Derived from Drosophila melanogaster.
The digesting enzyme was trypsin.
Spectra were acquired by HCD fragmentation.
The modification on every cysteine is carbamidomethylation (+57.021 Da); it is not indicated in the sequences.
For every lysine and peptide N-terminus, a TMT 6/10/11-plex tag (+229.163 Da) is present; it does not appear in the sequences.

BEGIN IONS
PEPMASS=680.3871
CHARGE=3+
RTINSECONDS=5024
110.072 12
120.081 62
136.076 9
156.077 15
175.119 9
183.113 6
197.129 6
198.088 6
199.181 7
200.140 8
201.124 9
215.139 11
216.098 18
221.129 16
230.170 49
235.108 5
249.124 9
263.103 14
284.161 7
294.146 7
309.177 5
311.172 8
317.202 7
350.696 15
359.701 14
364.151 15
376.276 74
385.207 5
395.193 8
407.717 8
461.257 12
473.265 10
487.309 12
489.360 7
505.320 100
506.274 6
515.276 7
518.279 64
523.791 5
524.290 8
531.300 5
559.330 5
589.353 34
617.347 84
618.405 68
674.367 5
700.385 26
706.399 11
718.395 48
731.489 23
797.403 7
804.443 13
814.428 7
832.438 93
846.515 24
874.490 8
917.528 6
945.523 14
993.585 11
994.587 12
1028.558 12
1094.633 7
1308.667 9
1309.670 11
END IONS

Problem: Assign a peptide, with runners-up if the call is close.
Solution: SGSGVTNLTFDLLEK
Conf.: secure, 99%

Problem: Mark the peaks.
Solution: y_1 376.28, y_2 505.32, y_3 618.41, y_4 731.49, y_5 846.52, y_6 993.59, y_7 1094.63, b_1 317.20, b_3 461.26, b_4 518.28, b_5 617.35, b_6 718.40, b_7 832.44, b_8 945.52, b_11 1308.67, y_2-H2O 487.31, b_6-H2O 700.39, b_7-H2O 814.43, b_9-H2O 1028.56, a_5 589.35, a_7 804.44, a_8 917.53, int. VT-H2O 183.11, int. LT-H2O 197.13, int. TN-H2O 198.09, int. VT 201.12, int. LT 215.14, int. TN 216.10, int. TF-CO 221.13, int. FD-CO 235.11, int. TF 249.12, int. FD 263.10, int. TFD 364.15, Imm-F 120.08, tag ion 230.17, y_6 13C 994.59, b_11 13C 1309.67

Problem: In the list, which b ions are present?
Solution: b1, b3, b4, b5, b6, b7, b8 and b11.

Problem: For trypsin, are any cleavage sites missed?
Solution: The peptide contains none.